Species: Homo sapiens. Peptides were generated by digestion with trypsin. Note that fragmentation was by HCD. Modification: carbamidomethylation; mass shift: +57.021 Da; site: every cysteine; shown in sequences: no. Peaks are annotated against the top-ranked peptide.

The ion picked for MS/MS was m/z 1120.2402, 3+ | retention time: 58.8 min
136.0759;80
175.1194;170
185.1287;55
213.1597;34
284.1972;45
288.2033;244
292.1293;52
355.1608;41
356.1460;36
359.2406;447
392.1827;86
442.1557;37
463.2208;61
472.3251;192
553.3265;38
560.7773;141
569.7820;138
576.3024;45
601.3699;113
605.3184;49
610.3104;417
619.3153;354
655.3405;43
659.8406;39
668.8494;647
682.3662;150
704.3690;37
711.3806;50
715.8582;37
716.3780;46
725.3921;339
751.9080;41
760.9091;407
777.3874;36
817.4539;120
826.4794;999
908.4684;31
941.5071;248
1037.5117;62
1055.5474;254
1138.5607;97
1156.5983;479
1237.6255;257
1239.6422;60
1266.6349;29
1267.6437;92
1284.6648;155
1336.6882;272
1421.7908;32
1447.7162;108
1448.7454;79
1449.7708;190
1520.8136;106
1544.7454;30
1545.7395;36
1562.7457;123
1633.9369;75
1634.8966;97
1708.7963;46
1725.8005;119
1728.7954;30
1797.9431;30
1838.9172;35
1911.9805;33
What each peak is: 175.12 [y1] | 288.20 [y2] | 359.24 [y3] | 472.33 [y4] | 601.37 [y5] | 826.48 [y7] | 941.51 [y8] | 1055.55 [y9] | 1156.60 [y10] | 1284.66 [y11] | 1447.72 [y12] | 1562.75 [y13] | 1725.80 [y14] | 553.33 [b4] | 682.37 [b5] | 908.47 [b7] | 1037.51 [b8] | 1138.56 [b9] | 569.78 [b9 2+] | 1237.63 [b10] | 619.32 [b10 2+] | 1336.69 [b11] | 668.85 [b11 2+] | 1449.77 [b12] | 725.39 [b12 2+] | 1520.81 [b13] | 760.91 [b13 2+] | 817.45 [b14 2+] | 1911.98 [b16] | 1266.63 [y11-H2O] | 1267.64 [y11-NH3] | 715.86 [y12-NH3 2+] | 1544.75 [y13-H2O] | 1708.80 [y14-NH3] | 560.78 [b9-H2O 2+] | 610.31 [b10-H2O 2+] | 659.84 [b11-H2O 2+] | 716.38 [b12-H2O 2+] | 751.91 [b13-H2O 2+] | 1421.79 [a12] | 185.13 [internal IA] | 213.16 [internal VI] | 284.20 [internal VIA] | 292.13 [internal YQ] | 355.16 [internal PQE] | 356.15 [internal EPE] | 392.18 [internal LYD] | 463.22 [internal ALYD] | 136.08 [imm Y] | 1545.74 [y13-H2O isotope]
Putative peptide: RPLWEPEETVVIALYDYQTNDPQELALR
Confidence: 99%
Chemical formula: C152H232N38O48; Calculated monoisotopic mass: 3357.6881 Da; Mass error: +3.2 ppm; Matched intensity: 92%; From protein: Tyrosine-protein kinase ITK/TSK (ITK, Q08881); Location: 166-193